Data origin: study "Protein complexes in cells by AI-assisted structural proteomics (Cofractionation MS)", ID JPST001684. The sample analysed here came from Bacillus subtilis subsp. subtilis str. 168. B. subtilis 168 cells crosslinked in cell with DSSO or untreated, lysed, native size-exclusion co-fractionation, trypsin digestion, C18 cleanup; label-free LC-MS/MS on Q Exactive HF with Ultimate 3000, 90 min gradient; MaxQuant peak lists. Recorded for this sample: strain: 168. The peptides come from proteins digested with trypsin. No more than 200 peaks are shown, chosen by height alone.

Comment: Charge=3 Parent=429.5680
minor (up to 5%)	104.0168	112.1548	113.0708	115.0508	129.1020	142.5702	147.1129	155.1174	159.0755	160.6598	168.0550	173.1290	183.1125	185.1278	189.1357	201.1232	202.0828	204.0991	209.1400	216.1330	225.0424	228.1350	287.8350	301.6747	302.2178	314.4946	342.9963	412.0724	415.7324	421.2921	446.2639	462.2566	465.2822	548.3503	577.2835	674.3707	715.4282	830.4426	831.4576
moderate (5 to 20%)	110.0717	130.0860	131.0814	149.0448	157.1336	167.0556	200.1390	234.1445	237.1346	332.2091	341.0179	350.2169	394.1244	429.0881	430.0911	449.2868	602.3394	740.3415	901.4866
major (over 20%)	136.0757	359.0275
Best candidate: ASNLADIHYIR(+14.02)
Conf.: moderate
Next best: none
Observed mass: 1285.682 Da
Fragment matches: imm. H (110.07), a2 (131.08), imm. Y (136.08), b2 (159.08), y1 (189.14), y4++ (301.67), y2 (302.22), y6++ (415.73), y3 (465.28), y4 (602.34), y5 (715.43), y6 (830.44), y7 (901.49)